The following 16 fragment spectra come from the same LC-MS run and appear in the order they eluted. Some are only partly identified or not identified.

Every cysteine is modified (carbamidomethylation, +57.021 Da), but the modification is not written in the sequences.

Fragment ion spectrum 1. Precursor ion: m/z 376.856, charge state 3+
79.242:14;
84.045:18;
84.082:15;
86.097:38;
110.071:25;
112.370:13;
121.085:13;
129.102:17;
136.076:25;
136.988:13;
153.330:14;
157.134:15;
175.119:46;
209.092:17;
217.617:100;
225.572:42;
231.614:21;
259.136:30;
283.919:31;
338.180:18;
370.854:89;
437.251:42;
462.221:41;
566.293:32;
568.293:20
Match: [Gln->pyro-Glu]-QRGHTEVYR
Confidence: 99%
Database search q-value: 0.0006 | Protein: Nitrogen regulatory protein P-II (OGH68_26505, A0ABY6ICD7) | Residues: 39-47
Explained peaks: y1 175.12, y2 338.18, y3 437.25, y4 566.29, b4 462.22, b4²⁺ 231.61, a1 84.05, prec-H2O³⁺ 370.85, immonium H 110.07, immonium Y 136.08

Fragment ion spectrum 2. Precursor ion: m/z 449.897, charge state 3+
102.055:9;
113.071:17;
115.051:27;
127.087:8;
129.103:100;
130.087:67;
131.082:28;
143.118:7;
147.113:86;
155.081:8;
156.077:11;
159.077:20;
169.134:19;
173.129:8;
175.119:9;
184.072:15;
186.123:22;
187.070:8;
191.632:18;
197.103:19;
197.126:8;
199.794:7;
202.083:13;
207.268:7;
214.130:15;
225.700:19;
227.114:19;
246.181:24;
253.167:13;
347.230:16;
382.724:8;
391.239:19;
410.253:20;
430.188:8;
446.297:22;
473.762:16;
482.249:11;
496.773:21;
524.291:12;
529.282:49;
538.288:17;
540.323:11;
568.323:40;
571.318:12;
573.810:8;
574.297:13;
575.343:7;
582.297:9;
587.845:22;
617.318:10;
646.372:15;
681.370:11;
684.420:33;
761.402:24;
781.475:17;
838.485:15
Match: GGSAEGKDAEVTVK
Confidence: 99%
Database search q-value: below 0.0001 | Protein: Trigger factor (tig, A0ABY6I559) | Residues: 220-233
Explained peaks: y1 147.11, y2 246.18, y3 347.23, y4 446.30, y5 575.34, y6 646.37, y7 761.40, y9²⁺ 473.76, y10²⁺ 538.29, y11²⁺ 573.81, y12²⁺ 617.32, b2 115.05, b3 202.08, y1-H2O 129.10, y1-NH3 130.09, y10-H2O²⁺ 529.28, b3-H2O 184.07, immonium E 102.06

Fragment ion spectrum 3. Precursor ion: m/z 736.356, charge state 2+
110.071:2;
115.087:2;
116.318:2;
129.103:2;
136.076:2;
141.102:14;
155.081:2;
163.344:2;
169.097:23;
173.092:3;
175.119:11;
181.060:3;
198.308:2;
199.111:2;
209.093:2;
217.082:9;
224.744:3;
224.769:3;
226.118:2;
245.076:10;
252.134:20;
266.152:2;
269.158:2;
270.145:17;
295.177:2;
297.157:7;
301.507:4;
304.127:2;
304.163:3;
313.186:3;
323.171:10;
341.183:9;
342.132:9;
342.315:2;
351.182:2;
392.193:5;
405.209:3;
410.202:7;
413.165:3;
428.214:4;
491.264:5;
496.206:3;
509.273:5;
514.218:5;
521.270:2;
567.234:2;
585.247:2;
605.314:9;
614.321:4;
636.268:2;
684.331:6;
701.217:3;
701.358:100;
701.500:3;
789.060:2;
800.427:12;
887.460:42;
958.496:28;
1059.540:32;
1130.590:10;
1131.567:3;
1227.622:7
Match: DEPATASVPAQTER
Confidence: 99%
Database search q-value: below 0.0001
Explained peaks: y1 175.12, y2 304.16, y3 405.21, y6 701.36, y7 800.43, y8 887.46, y9 958.50, y10 1059.54, y11 1130.59, y12 1227.62, y12²⁺ 614.32, b2 245.08, b3 342.13, b4 413.17, b5 514.22, b6 585.25, y6-NH3 684.33, y10-H2O²⁺ 521.27, y12-H2O²⁺ 605.31, b5-H2O 496.21, b6-H2O 567.23, a2 217.08, int PA-CO 141.10, int AT-H2O 155.08, int PA 169.10, int AT 173.09, int PAT-H2O 252.13, int PAT 270.15, int PAQ 297.16, int PATA 341.18, int PATAS 428.21

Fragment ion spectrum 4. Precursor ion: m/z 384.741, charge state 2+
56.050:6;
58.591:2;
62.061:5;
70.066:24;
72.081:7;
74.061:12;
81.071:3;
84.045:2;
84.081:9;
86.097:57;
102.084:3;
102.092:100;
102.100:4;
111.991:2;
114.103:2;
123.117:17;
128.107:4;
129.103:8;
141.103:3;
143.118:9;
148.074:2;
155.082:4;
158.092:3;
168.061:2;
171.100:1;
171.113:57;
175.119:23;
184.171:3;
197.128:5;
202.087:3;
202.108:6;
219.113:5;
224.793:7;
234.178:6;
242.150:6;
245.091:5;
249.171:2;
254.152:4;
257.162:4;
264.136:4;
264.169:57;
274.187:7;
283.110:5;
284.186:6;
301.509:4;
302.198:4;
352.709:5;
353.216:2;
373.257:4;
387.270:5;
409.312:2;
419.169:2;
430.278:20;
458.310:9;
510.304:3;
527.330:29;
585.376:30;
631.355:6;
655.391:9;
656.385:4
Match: LGAPGVVR
Confidence: 99%
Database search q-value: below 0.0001 | Protein: Probable allantoicase (alc, A0ABY6IEF8) | Residues: 114-121
Explained peaks: y1 175.12, y2 274.19, y3 373.26, y4 430.28, y5 527.33, y5²⁺ 264.17, y7 655.39, b2 171.11, b3 242.15, y1-NH3 158.09, y2-NH3 257.16, y5-NH3 510.30, a2 143.12, int PG 155.08, int PGV 254.15, int PGVV 353.22, immonium P 70.07, immonium V 72.08, immonium L/I 86.10

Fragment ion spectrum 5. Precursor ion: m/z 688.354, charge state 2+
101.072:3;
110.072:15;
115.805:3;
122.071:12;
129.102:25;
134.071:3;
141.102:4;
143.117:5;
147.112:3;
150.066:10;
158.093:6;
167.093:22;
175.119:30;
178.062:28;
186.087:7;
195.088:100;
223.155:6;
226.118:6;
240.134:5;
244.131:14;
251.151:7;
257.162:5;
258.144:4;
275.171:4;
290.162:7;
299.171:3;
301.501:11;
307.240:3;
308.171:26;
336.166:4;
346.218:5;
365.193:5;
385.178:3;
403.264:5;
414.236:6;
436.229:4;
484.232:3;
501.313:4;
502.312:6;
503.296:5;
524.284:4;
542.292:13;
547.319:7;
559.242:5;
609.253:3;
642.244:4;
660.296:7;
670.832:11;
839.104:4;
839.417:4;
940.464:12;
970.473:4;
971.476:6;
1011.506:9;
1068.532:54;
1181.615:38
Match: GHLGATYESIATR
Confidence: 99%
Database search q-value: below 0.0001
Explained peaks: y1 175.12, y5 547.32, y7 839.42, y8 940.46, y9 1011.51, y10 1068.53, y11 1181.62, b2 195.09, b3 308.17, b4 365.19, b5 436.23, y1-NH3 158.09, b3-H2O 290.16, a2 167.09, int HL-CO 223.16, int HL 251.15, immonium H 110.07

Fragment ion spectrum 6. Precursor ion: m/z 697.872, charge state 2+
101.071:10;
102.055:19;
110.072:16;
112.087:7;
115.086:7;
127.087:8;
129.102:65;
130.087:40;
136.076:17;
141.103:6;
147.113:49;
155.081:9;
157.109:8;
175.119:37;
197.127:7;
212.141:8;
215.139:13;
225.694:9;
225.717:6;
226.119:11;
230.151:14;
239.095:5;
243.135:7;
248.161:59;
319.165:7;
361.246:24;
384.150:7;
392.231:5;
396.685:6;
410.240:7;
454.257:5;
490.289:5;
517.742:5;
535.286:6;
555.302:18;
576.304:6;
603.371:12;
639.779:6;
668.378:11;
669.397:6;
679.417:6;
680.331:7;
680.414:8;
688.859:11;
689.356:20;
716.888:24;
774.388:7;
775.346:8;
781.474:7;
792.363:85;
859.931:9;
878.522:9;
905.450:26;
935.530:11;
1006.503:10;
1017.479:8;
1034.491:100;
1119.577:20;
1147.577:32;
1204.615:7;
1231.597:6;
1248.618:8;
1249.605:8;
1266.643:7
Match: RFQGSTDIELTK
Confidence: 90%
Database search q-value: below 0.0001
Explained peaks: y1 147.11, y2 248.16, y3 361.25, y4 490.29, y5 603.37, b7 792.36, b7²⁺ 396.69, b8 905.45, b9 1034.49, b10 1147.58, b11 1248.62, y1-H2O 129.10, y1-NH3 130.09, y2-H2O 230.15, b11-NH3 1231.60, a10 1119.58, prec-H2O²⁺ 688.86, prec-NH3²⁺ 689.36, int LT-H2O 197.13, int LT 215.14, int IE 243.14, immonium Q 101.07, immonium E 102.06, immonium R-NH3 112.09

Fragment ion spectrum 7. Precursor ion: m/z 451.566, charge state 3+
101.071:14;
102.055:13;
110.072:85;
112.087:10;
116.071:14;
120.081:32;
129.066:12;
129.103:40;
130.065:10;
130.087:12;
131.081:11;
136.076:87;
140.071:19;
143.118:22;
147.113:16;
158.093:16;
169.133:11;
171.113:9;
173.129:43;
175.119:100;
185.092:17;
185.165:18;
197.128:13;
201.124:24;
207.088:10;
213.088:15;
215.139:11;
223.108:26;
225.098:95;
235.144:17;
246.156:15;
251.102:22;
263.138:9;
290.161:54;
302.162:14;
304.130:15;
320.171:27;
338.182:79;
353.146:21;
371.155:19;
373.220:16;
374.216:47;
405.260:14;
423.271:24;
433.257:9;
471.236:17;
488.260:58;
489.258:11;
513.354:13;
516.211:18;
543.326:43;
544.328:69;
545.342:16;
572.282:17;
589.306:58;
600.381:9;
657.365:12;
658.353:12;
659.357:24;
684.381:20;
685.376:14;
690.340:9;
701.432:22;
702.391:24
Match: ETASYVLTNGAAR
Confidence: 99%
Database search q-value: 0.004 | Protein: 4-hydroxyphenylpyruvate dioxygenase (hppD, A0ABY6I8Q6) | Residues: 60-72
Explained peaks: y1 175.12, y2 246.16, y4 374.22, y5 488.26, y6 589.31, y7 702.39, y1-NH3 158.09, y5-NH3 471.24, y6-NH3 572.28, y7-H2O 684.38, b2-H2O 213.09, b4-H2O 371.16, a1 102.06, immonium R-NH3 112.09, immonium Y 136.08

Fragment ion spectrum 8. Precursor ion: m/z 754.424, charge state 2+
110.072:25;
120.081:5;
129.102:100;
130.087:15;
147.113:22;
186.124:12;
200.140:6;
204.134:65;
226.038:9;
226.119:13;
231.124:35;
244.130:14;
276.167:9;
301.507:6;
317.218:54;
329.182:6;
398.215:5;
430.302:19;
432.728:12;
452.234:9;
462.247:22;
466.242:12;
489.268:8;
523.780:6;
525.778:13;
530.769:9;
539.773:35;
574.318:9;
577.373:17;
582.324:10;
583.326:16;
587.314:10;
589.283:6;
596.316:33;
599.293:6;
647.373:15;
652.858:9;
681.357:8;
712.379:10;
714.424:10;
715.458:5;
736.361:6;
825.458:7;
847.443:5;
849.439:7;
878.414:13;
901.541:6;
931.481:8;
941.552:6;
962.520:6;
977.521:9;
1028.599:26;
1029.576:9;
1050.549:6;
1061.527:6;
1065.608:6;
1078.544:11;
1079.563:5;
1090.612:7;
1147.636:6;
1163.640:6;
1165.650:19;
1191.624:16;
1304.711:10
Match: VDKHSNLHFIIGK
Confidence: 99%
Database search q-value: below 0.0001 | Protein: Large ribosomal subunit protein uL1 (rplA, A0ABY6I9X2) | Residues: 166-178
Explained peaks: y1 147.11, y2 204.13, y3 317.22, y4 430.30, y5 577.37, y6 714.42, y8 941.55, y9 1028.60, y10 1165.65, y10²⁺ 583.33, y11²⁺ 647.37, b8 931.48, b8²⁺ 466.24, b9 1078.54, b9²⁺ 539.77, b10 1191.62, b10²⁺ 596.32, b11 1304.71, b11²⁺ 652.86, y1-H2O 129.10, y1-NH3 130.09, y2-H2O 186.12, y10-H2O 1147.64, y10-H2O²⁺ 574.32, b4-H2O 462.25, b9-NH3 1061.53, b9-H2O²⁺ 530.77, b10-H2O²⁺ 587.31, a9 1050.55, int DK 244.13, int LHF 398.22, immonium H 110.07, immonium F 120.08

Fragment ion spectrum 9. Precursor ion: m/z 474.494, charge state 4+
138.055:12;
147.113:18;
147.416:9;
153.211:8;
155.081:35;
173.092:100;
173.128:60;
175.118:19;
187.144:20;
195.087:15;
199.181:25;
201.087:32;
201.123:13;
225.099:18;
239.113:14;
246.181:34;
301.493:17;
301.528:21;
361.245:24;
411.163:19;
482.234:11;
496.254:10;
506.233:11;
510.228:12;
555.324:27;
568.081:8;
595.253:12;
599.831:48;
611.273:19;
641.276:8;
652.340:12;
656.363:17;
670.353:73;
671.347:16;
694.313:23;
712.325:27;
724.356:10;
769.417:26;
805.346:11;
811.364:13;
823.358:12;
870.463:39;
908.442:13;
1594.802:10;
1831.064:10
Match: AEVSHTADTITVDGHTIK
Confidence: 90%
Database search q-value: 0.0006 | Protein: Type I glyceraldehyde-3-phosphate dehydrogenase (gap, A0ABY6I3E6) | Residues: 57-74
Explained peaks: y1 147.11, y3 361.25, y5 555.32, y6 670.35, y7 769.42, y8 870.46, b2 201.09, b8 811.36, y6-H2O 652.34, b5-H2O 506.23, a2 173.09, int DGHT 411.16

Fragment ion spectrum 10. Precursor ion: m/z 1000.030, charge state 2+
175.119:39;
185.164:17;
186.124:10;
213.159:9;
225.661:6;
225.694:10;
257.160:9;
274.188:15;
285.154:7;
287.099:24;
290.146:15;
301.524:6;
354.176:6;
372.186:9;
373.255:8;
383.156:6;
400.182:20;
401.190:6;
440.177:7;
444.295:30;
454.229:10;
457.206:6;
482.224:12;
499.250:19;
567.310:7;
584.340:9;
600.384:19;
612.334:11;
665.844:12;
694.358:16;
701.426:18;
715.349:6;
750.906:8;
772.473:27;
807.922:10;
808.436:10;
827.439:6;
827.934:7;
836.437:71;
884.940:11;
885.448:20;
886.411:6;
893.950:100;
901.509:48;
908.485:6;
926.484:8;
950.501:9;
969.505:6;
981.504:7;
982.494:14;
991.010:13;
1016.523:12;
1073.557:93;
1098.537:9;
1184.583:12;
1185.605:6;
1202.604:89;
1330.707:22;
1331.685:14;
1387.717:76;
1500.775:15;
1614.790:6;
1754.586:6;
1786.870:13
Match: VLDGNLGKEGDEATGVAVVR
Confidence: 99%
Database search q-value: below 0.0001
Explained peaks: y1 175.12, y2 274.19, y3 373.26, y4 444.30, y6 600.38, y7 701.43, y8 772.47, y9 901.51, y10 1016.52, y11 1073.56, y12 1202.60, y13 1330.71, y13²⁺ 665.84, y14 1387.72, y14²⁺ 694.36, y15 1500.78, y15²⁺ 750.91, y16²⁺ 807.92, y17²⁺ 836.44, y18 1786.87, y18²⁺ 893.95, y19²⁺ 950.50, b2 213.16, b5 499.25, b6 612.33, b9 926.48, b11 1098.54, y2-NH3 257.16, y12-H2O 1184.58, y17-H2O²⁺ 827.44, y17-NH3²⁺ 827.93, y18-H2O²⁺ 884.94, y18-NH3²⁺ 885.45, b5-NH3 482.22, b9-H2O 908.49, a2 185.16, a6 584.34, prec-H2O²⁺ 991.01, int GK 186.12, int GNL 285.15, int DGN 287.10, int GKEG 372.19, int LDGN 400.18

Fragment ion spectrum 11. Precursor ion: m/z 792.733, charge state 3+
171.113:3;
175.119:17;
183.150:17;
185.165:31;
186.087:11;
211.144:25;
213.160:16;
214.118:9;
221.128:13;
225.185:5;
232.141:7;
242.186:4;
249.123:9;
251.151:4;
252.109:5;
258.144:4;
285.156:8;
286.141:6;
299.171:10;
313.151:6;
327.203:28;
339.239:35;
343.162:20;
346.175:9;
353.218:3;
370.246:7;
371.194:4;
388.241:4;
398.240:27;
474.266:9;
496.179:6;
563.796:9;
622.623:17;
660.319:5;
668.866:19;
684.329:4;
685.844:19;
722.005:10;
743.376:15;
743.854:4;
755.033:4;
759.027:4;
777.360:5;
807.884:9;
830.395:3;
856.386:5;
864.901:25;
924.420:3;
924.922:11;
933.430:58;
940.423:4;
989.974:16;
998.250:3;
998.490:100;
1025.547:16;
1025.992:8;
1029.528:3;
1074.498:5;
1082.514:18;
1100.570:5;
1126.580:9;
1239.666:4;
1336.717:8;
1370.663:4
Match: LVNAIHNEDTLAQYYNEGRR
Confidence: 90%
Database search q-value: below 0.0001 | Protein: Argininosuccinate synthase (argG, A0ABY6IEV7) | Residues: 307-326
Explained peaks: y1 175.12, y3 388.24, y11²⁺ 685.84, y13²⁺ 807.88, y14²⁺ 864.90, y15²⁺ 933.43, y16²⁺ 989.97, y18²⁺ 1082.51, y19³⁺ 755.03, b2 213.16, b3 327.20, b4 398.24, y6-NH3 777.36, y7-NH3 940.42, y14-NH3²⁺ 856.39, y15-H2O²⁺ 924.42, y15-NH3²⁺ 924.92, a2 185.17, a4 370.25, int VNA 285.16, int NAI 299.17, int HNED 496.18

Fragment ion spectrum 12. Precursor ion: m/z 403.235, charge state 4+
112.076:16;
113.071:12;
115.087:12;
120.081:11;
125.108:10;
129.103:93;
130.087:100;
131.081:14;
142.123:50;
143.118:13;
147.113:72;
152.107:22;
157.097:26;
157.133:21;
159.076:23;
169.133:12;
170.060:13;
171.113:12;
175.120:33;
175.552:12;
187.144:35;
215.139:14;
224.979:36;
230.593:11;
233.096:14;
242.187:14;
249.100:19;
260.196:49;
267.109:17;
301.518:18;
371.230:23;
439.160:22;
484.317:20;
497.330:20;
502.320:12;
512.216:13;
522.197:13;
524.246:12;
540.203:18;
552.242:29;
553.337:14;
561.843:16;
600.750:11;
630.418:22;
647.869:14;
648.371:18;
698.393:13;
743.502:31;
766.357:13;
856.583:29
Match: LTTGDEHIIKIELK
Confidence: 99%
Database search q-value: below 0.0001
Explained peaks: y1 147.11, y2 260.20, y4 502.32, y5 630.42, y6 743.50, y7 856.58, y8²⁺ 497.33, y9²⁺ 561.84, y11²⁺ 647.87, y12²⁺ 698.39, b2 215.14, y1-H2O 129.10, y1-NH3 130.09, y2-H2O 242.19, y3-H2O 371.23, y4-H2O 484.32, y9-NH3²⁺ 553.34, a2 187.14, int TG-CO 131.08, int TG 159.08, int EH-H2O 249.10, int EH 267.11, y11²⁺ isotope 648.37

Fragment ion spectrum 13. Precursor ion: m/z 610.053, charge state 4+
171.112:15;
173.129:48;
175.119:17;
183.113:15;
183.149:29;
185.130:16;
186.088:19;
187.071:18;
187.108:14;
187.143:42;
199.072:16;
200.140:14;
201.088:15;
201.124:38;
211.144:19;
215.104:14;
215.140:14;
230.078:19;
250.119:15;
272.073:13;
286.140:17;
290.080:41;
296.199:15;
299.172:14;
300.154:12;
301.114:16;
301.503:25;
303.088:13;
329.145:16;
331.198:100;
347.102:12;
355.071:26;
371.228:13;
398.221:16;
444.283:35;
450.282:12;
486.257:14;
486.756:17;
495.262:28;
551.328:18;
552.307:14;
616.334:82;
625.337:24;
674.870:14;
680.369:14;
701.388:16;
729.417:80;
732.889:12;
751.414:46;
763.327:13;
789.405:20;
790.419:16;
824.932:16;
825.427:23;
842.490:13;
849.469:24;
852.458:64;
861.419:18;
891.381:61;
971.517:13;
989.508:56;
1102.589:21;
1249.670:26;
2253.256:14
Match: VTIGECEANDVFLHTAETFRK
Confidence: 99%
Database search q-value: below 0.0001 | Protein: Aromatic amino acid aminotransferase (hisC, A0ABY6I8B5) | Residues: 337-357
Explained peaks: y3 450.28, y4 551.33, y5 680.37, y6 751.41, y7 852.46, y8 989.51, y8²⁺ 495.26, y9 1102.59, y10 1249.67, y10²⁺ 625.34, y11²⁺ 674.87, y13²⁺ 789.41, y14²⁺ 824.93, b2 201.12, b4 371.23, y8-H2O 971.52, y8-H2O²⁺ 486.26, y8-NH3²⁺ 486.76, y10-H2O²⁺ 616.33, b2-H2O 183.11, b3-H2O 296.20, a2 173.13, int IGE 300.15, int AND 301.11, int NDV 329.15, int GEC 347.10, int FLH 398.22, y14²⁺ isotope 825.43
Probably mixed in: GAGEGKEDFPILGDLPSK [z=3] - b3 186.09, y3 331.20, y4 444.28, y7 729.42, b9 891.38

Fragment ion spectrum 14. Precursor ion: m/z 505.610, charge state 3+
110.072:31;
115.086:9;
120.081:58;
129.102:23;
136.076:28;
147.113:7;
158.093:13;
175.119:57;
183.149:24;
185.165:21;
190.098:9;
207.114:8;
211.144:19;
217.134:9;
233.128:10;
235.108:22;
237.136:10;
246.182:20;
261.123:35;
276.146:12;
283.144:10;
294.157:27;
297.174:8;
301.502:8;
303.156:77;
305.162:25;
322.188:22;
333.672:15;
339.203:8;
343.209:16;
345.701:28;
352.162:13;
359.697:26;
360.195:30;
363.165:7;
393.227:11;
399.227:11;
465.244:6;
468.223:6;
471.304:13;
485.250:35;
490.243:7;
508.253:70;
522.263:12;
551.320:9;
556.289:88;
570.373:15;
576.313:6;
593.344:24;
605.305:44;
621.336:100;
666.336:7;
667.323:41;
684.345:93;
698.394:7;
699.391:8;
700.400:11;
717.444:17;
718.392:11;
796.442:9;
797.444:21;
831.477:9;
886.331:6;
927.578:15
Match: GVHVDIPLQAYFR
Confidence: 99%
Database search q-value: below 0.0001 | Protein: Fe-S cluster assembly protein SufB (sufB, A0ABY6I3C7) | Residues: 199-211
Explained peaks: y1 175.12, y2 322.19, y3 485.25, y4 556.29, y5 684.35, y6 797.44, b3 294.16, b4 393.23, b5 508.25, b6 621.34, b7 718.39, b7²⁺ 359.70, b8 831.48, y1-NH3 158.09, y2-NH3 305.16, y3-NH3 468.22, y5-NH3 667.32, b3-H2O 276.15, b5-H2O 490.24, a2 129.10, a6 593.34, int IP-CO 183.15, int AY-CO 207.11, int IP 211.14, int AY 235.11, int VH 237.14, int PLQ 339.20, int HVD 352.16, int QAY 363.17, int HVDI 465.24, immonium H 110.07, immonium F 120.08, immonium Y 136.08

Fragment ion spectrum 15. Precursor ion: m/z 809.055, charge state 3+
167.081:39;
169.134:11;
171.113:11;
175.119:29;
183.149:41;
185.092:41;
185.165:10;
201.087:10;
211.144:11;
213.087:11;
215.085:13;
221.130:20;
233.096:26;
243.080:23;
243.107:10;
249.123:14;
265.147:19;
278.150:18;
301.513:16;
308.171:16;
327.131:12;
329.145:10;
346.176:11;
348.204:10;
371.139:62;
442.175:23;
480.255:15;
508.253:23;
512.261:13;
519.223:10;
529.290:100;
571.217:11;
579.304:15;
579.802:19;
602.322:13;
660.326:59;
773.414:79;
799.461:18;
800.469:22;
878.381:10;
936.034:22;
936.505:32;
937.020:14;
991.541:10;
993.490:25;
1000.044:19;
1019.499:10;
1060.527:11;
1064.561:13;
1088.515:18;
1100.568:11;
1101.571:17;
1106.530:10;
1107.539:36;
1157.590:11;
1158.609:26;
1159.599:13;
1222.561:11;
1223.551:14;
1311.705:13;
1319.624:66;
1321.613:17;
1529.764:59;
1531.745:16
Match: EMQAELGHPIPDNGYLMPWAR
Confidence: 65%
Also possible: EMQAELGHPLPDNGYLMPWAR (prob. 25%)
Explained peaks, assuming the first: y1 175.12, y4 529.29, y4²⁺ 265.15, y5 660.33, y6 773.41, y8 993.49, y9 1107.54, y10 1222.56, y11 1319.62, y13 1529.76, b10 1106.53, y4-NH3 512.26, b2-H2O 243.08, b3-H2O 371.14, b4-H2O 442.18, b5-H2O 571.22, b8-H2O 878.38, b10-H2O 1088.52, a2 233.10, int LG 171.11, int PI-CO 183.15, int PD-CO 185.09, int AE 201.09, int PI 211.14, int PD 213.09, int LGH 308.17, int PDN 327.13, int QAE 329.15, int HPI 348.20

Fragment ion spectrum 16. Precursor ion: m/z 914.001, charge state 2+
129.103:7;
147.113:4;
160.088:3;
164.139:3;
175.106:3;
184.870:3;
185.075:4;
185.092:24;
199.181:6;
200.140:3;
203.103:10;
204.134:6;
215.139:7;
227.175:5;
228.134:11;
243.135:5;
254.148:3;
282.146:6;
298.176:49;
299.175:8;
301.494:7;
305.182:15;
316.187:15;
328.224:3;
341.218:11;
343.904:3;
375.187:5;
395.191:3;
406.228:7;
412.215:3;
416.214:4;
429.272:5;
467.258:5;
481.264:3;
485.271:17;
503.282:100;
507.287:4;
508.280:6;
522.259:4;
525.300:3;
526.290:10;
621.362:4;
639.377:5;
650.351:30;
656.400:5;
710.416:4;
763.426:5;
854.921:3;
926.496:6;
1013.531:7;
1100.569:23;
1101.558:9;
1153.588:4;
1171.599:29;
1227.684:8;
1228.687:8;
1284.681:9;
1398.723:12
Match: TTLLNLASSYLFPTTGK
Confidence: 99%
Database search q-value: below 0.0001 | Protein: ABC transporter ATP-binding protein (OGH68_07805, A0ABY6I341) | Residues: 44-60
Explained peaks: y1 147.11, y2 204.13, y3 305.18, y4 406.23, y5 503.28, y6 650.35, y7 763.43, y8 926.50, y9 1013.53, y10 1100.57, y11 1171.60, y12 1284.68, y13 1398.72, b2 203.10, b3 316.19, b4 429.27, b6 656.40, y1-H2O 129.10, y5-H2O 485.27, y11-H2O 1153.59, b2-H2O 185.09, b3-H2O 298.18, b5-H2O 525.30, b5-NH3 526.29, b6-NH3 639.38, b7-NH3 710.42, a2 175.11, int LL-CO 199.18, int LN-CO 200.14, int TL 215.14, int LL 227.18, int LN 228.13, int TLL 328.22, int LLN 341.22

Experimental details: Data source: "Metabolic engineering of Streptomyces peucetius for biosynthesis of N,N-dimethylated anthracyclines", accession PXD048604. The sample was sourced from Streptomyces peucetius subsp. caesius. Proteins were cut into peptides with trypsin. The instrument in this experiment was Q Exactive HF; ions were fragmented by HCD.